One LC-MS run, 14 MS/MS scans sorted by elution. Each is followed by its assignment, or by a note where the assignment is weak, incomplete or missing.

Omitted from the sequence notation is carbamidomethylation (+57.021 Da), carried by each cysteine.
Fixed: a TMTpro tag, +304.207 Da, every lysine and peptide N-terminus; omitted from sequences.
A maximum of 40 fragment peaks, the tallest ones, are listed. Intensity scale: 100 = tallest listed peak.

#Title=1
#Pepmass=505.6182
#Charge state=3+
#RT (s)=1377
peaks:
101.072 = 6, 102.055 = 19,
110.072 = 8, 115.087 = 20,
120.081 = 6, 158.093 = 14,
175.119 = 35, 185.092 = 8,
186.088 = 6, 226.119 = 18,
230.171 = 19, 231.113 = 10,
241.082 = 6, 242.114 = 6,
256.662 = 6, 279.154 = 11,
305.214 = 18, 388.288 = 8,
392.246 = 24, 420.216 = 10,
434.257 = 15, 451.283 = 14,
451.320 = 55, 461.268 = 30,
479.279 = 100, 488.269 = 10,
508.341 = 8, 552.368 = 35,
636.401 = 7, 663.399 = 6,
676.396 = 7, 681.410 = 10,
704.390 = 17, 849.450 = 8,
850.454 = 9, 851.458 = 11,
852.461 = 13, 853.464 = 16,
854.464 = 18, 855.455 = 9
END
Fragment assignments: 451.32 (y1+ +K), 552.37 (y2+ +T), 681.41 (y3+ +E), 392.25 (b1+ +S), 479.28 (b2+ +S), 704.39 (b4+ +PQ), 663.40 (y3-H2O+), 461.27 (b2-H2O+), 451.28 (a2+), 676.40 (a4+), 185.09 (int SP), 226.12 (int PQ), 101.07 (immonium Q), 102.06 (immonium E), 305.21 (whole tag)
Sequences that fit:
1. SSPQEETK as its M+1 isotope (99%)
PTMs: only the fixed ones
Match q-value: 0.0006

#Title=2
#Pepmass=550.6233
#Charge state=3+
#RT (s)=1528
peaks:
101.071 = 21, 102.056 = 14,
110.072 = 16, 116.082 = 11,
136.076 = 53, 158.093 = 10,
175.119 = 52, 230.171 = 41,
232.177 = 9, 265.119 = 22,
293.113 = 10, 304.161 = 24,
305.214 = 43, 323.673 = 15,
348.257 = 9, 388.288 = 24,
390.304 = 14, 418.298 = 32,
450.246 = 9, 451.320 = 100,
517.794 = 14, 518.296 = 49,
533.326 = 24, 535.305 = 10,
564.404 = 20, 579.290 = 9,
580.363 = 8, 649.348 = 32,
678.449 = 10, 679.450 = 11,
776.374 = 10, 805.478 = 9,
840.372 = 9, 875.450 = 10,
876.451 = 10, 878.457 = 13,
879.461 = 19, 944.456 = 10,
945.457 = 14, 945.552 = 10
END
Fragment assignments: 451.32 (y1+ +K), 840.37 (b5+), 776.37 (b5-CH4SO+), 102.06 (immonium E), 305.21 (whole tag)
Sequences that fit:
1. GM(ox)SEDVSGNK as its M+2 isotope (30%)

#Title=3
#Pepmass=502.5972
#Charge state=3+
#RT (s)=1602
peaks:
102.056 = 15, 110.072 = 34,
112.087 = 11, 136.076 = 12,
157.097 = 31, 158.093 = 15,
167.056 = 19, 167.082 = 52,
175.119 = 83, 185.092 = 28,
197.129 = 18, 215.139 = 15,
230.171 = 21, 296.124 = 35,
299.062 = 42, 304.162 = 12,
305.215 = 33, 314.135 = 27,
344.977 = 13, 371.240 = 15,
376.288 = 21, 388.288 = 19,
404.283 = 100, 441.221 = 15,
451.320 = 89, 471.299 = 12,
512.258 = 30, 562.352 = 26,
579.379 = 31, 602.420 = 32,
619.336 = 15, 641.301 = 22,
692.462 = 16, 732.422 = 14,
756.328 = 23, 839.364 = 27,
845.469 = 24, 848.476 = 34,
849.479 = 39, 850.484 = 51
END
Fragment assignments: 175.12 (y1+ +R), 304.16 (y2+ +E), 441.22 (y3+ +H), 512.26 (y4+ +A), 641.30 (y5+ +E), 756.33 (y6+ +D), 404.28 (b1+ +V), 602.42 (b3+ +VV), 158.09 (y1-NH3+), 839.36 (y7-CH4SO+), 376.29 (a1+), 102.06 (immonium E), 110.07 (immonium H), 112.09 (immonium R-NH3), 305.22 (whole tag)
Sequences that fit:
1. VVVM(ox)DEAHER as its M+1 isotope (99%)
PTMs: oxidation on M4
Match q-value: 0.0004

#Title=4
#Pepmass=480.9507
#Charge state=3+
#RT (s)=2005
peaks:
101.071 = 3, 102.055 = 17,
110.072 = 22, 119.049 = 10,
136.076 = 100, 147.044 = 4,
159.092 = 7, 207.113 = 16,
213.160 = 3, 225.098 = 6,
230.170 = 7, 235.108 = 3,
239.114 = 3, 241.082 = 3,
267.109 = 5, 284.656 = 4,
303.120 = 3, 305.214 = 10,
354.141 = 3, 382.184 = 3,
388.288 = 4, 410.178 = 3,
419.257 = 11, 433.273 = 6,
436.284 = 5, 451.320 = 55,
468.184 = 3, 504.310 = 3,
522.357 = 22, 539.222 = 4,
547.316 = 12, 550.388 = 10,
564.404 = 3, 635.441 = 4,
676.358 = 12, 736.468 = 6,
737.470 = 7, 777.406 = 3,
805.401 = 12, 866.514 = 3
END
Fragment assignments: 451.32 (y1+ +K), 522.36 (y2+ +A), 635.44 (y3+ +I), 419.26 (b1+ +N), 547.32 (b2+ +Q), 676.36 (b3+ +E), 805.40 (b4+ +E), 777.41 (a4+), 101.07 (immonium Q), 102.06 (immonium E), 305.21 (whole tag)
Sequences that fit:
1. NQEEIAK as its M+1 isotope (99%)
PTMs: only the fixed ones
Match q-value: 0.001

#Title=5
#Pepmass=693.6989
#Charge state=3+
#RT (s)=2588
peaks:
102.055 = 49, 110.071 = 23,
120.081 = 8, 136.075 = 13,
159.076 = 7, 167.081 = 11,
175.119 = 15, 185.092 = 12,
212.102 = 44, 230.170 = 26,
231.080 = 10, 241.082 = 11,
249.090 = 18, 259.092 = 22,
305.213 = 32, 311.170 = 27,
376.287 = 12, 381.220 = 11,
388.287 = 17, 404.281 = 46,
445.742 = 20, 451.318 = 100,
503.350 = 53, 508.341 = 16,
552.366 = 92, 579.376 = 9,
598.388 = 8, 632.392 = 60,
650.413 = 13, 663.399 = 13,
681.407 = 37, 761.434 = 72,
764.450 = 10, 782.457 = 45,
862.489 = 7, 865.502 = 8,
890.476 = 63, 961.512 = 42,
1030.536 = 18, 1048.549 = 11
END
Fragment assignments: 451.32 (y1+ +K), 552.37 (y2+ +T), 681.41 (y3+ +E), 782.46 (y4+ +T), 1030.54 (y6+ +TM(ox)), 404.28 (b1+ +V), 503.35 (b2+ +V), 632.39 (b3+ +E), 761.43 (b4+ +E), 890.48 (b5+ +E), 961.51 (b6+ +A), 1048.55 (b7+ +S), 663.40 (y3-H2O+), 764.45 (y4-H2O+), 376.29 (a1+), 159.08 (int AS), 231.08 (int TM(ox)-H2O), 241.08 (int EE-H2O), 249.09 (int TM(ox)), 259.09 (int EE), 102.06 (immonium E), 305.21 (whole tag)
Sequences that fit:
1. VVEEEASTM(ox)TETK as its M+1 isotope (99%)
PTMs: oxidation on M9
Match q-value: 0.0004

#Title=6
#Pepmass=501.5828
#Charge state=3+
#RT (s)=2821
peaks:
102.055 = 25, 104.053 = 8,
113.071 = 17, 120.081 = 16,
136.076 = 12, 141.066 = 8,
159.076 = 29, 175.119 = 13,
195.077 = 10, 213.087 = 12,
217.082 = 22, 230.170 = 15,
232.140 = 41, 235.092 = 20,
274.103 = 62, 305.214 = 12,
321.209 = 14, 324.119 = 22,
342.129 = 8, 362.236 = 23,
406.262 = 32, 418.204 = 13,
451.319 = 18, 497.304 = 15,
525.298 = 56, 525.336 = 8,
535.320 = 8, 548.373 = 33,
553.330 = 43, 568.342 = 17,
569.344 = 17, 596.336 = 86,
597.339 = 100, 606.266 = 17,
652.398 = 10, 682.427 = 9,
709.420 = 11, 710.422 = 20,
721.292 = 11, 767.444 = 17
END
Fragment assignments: 175.12 (y1+ +R), 232.14 (y2+ +G), 418.20 (y4+ +AD), 606.27 (y6+ +GM), 721.29 (y7+ +N(deam)), 406.26 (b1+ +T), 553.33 (b2+ +F), 652.40 (b3+ +V), 535.32 (b2-H2O+), 525.34 (a2+), 102.06 (immonium E), 104.05 (immonium M), 120.08 (immonium F), 305.21 (whole tag)
Sequences that fit:
1. TFVEN(deam)GMADGR as its M+1 isotope (90%)
PTMs: deamidation on N5

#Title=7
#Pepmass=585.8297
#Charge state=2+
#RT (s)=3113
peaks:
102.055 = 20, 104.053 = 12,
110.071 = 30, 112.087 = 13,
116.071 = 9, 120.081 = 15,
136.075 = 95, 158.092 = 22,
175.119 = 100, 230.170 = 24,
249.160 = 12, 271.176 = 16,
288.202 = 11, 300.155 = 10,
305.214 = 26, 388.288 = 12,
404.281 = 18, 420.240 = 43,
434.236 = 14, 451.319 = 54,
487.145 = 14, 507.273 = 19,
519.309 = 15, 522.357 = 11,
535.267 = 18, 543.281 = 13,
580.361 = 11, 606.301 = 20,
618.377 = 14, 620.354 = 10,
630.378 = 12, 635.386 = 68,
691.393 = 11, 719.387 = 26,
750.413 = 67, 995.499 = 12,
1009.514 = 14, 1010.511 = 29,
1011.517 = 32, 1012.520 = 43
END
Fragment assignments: 175.12 (y1+ +R), 288.20 (y2+ +L), 635.39 (y5+ +ALY), 750.41 (y6+ +D), 420.24 (b1+ +D), 535.27 (b2+ +D), 606.30 (b3+ +A), 719.39 (b4+ +L), 158.09 (y1-NH3+), 271.18 (y2-NH3+), 434.24 (y3-NH3+), 507.27 (a2+), 691.39 (a4+), 300.16 (int DAL), 112.09 (immonium R-NH3), 136.08 (immonium Y), 305.21 (whole tag)
Sequences that fit:
1. DDALYLR as its M+1 isotope (99%)
PTMs: only the fixed ones
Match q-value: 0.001

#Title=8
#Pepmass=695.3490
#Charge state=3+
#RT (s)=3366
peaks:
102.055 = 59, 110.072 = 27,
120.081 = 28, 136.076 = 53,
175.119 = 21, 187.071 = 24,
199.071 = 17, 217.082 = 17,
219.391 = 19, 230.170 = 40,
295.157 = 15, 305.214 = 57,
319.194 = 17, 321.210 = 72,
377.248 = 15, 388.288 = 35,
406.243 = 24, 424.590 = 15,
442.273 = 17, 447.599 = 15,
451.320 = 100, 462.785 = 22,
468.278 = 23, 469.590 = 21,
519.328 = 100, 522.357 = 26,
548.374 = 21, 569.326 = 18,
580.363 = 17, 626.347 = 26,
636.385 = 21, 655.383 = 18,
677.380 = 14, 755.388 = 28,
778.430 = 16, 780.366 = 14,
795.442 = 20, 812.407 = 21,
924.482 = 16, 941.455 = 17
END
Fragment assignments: no assignments
Sequences that fit: unidentified

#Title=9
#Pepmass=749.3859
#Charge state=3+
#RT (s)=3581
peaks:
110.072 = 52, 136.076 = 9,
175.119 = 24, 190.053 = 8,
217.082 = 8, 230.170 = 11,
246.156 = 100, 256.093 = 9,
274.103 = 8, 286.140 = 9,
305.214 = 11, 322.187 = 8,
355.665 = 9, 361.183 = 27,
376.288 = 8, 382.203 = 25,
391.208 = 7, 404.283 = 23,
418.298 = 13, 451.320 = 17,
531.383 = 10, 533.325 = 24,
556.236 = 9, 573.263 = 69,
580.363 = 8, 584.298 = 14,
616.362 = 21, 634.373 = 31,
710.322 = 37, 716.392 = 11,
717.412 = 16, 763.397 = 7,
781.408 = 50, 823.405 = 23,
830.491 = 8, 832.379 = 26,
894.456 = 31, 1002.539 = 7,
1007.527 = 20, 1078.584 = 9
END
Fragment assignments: 175.12 (y1+ +R), 246.16 (y2+ +A), 361.18 (y3+ +D), 573.26 (y5+ +PD), 710.32 (y6+ +H), 355.67 (y6++), 823.41 (y7+ +I), 1007.53 (y9+ +IA), 404.28 (b1+ +V), 533.33 (b2+ +E), 634.37 (b3+ +T), 781.41 (b4+ +M(ox)), 556.24 (y5-NH3+), 616.36 (b3-H2O+), 717.41 (b4-CH4SO+), 763.40 (b4-H2O+), 830.49 (b5-CH4SO+), 1002.54 (b7-CH4SO+), 376.29 (a1+), 217.08 (int DT), 256.09 (int GDT-H2O), 274.10 (int GDT), 286.14 (int LGD), 322.19 (int AIH), 110.07 (immonium H), 305.21 (whole tag)
Sequences that fit:
1. VETM(ox)LGDTAIAIHPDDAR as its M+1 isotope (99%)
PTMs: oxidation on M4
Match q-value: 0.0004

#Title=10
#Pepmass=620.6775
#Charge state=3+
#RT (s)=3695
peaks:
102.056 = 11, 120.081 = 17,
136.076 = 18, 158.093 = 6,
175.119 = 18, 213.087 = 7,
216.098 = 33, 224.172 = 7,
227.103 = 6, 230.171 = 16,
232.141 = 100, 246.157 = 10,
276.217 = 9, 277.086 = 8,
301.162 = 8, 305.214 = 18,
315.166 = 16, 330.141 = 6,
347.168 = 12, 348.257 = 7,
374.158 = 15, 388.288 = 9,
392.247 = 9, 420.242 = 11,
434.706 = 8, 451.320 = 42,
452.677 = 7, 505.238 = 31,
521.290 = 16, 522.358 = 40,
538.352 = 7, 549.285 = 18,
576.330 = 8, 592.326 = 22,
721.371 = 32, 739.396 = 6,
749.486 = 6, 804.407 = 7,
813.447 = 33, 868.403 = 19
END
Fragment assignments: 451.32 (y1+ +K), 522.36 (y2+ +A), 749.49 (y4+ +NI), 392.25 (b1+ +S), 521.29 (b2+ +E), 592.33 (b3+ +A), 721.37 (b4+ +E), 868.40 (b5+ +M(ox)), 804.41 (b5-CH4SO+), 102.06 (immonium E), 305.21 (whole tag)
Sequences that fit:
1. SEAEM(ox)LENIAK as its M+1 isotope (99%)
PTMs: oxidation on M5
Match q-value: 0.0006

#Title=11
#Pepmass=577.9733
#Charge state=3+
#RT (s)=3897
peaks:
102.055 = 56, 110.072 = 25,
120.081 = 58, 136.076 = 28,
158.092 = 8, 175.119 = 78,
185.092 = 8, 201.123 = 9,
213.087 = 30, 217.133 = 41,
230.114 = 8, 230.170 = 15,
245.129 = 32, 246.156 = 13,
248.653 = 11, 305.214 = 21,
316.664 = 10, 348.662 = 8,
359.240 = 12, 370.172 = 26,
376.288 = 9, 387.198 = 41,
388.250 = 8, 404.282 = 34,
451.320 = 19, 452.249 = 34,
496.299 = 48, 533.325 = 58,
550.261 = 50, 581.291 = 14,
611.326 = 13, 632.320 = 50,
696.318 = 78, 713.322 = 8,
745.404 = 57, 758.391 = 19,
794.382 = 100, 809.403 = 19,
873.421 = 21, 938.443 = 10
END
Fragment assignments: 175.12 (y1+ +R), 246.16 (y2+ +A), 359.24 (y3+ +I), 496.30 (y4+ +H), 248.65 (y4++), 611.33 (y5+ +D), 758.39 (y6+ +F), 873.42 (y7+ +D), 404.28 (b1+ +V), 533.33 (b2+ +E), 745.40 (b4+ +PD), 158.09 (y1-NH3+), 376.29 (a1+), 102.06 (immonium E), 110.07 (immonium H), 120.08 (immonium F), 305.21 (whole tag)
Sequences that fit:
1. VEPDIDFDHIAR as its M+1 isotope (99%)
PTMs: only the fixed ones
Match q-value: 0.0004

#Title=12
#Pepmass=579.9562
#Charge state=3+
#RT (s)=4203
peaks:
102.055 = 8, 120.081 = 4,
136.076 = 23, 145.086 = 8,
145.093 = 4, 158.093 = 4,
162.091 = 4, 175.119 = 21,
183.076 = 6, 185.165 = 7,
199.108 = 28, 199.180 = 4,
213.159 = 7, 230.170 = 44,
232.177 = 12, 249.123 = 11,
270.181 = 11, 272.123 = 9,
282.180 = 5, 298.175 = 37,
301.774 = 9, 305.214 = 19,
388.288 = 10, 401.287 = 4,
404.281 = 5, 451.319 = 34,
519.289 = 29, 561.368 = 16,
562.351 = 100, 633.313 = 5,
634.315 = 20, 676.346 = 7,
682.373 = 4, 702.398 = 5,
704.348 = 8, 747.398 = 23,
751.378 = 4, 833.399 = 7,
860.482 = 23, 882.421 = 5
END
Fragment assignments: 175.12 (y1+ +R), 401.29 (y3+ +IL), 676.35 (y5+ +CD), 404.28 (b1+ +V), 682.37 (b3+ +YD), 158.09 (y1-NH3+), 102.06 (immonium E), 136.08 (immonium Y), 305.21 (whole tag)
Sequences that fit:
1. VYDSEYCDILR as its M+1 isotope (70%)

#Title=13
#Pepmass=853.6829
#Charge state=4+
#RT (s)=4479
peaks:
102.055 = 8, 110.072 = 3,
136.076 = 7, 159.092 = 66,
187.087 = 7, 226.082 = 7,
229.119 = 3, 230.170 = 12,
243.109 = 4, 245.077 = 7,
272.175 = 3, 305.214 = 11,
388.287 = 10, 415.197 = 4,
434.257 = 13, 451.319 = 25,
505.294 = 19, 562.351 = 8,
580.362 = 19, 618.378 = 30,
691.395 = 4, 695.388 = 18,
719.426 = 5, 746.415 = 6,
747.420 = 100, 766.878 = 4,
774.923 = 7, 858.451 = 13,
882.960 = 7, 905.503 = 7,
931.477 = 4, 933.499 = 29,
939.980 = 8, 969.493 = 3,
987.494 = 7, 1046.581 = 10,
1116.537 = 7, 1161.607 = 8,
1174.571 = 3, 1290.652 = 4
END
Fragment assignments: 451.32 (y1+ +K), 580.36 (y2+ +E), 695.39 (y3+ +D), 858.45 (y4+ +Y), 987.49 (y5+ +E), 1116.54 (y6+ +E), 774.92 (y7++ +K), 882.96 (y9++ +SE), 939.98 (y10++ +N), 434.26 (b1+ +E), 505.29 (b2+ +A), 618.38 (b3+ +L), 747.42 (b4+ +E), 933.50 (b5+ +W), 1046.58 (b6+ +L), 1161.61 (b7+ +D), 1290.65 (b8+ +E), 562.35 (y2-H2O+), 931.48 (y10-NH3++), 719.43 (a4+), 905.50 (a5+), 229.12 (int LD), 243.11 (int NQ), 245.08 (int DE), 415.20 (int WLD), 691.40 (int EKE), 102.06 (immonium E), 136.08 (immonium Y), 159.09 (immonium W), 305.21 (whole tag)
Sequences that fit:
1. EALEWLDENQNSEKEEYDEK as its M+1 isotope (98%)
PTMs: only the fixed ones
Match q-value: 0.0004

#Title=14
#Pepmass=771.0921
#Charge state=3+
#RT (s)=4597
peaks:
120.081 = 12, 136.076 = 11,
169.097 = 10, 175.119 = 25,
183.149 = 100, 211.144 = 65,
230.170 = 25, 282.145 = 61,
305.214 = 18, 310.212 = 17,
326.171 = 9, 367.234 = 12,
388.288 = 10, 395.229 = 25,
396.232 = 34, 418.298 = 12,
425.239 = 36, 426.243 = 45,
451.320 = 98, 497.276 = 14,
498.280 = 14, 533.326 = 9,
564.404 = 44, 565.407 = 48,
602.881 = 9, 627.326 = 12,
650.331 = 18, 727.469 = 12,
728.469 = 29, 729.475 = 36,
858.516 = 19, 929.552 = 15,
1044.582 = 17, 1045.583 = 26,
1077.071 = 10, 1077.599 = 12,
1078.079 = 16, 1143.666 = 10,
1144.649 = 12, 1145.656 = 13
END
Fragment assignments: 175.12 (y1+ +R), 602.88 (y7++), 418.30 (b1+ +I), 533.33 (b2+ +D), 305.21 (whole tag)
Sequences that fit:
1. IDAEEEDKLEEILR as its M+1 isotope (45%)
2. VRISYPISARTNCNTVR (15%)
Another sequence also explains some of the peaks.

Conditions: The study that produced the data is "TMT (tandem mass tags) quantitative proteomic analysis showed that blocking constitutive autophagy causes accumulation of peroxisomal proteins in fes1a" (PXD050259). The sample was sourced from Arabidopsis thaliana. Conditions of this sample: material: seedlings; medium: MS solid medium. Digestion protease: trypsin. Setup: Q Exactive HF, HCD.